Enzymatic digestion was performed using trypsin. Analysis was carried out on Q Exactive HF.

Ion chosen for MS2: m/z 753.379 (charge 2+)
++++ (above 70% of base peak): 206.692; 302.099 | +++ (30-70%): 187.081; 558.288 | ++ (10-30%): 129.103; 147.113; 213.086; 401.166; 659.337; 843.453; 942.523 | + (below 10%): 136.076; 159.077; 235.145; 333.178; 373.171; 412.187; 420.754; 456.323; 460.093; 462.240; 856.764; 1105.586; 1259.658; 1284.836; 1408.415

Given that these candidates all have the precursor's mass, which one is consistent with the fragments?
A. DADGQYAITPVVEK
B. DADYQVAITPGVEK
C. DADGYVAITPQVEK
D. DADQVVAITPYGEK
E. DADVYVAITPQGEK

Candidate E. The counts of b and y ions that match are 2 for A, 2 for B, 2 for C, 3 for D and 9 for E.

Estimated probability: 99%
Explained peaks: 129.103 = y1-H2O | 136.076 = imm. Y | 147.113 = y1 | 159.077 = a2 | 302.099 = b3 | 333.178 = y3 | 373.171 = a4 | 401.166 = b4 | 558.288 = y5 | 659.337 = y6 | 843.453 = y8 | 942.523 = y9 | 1105.586 = y10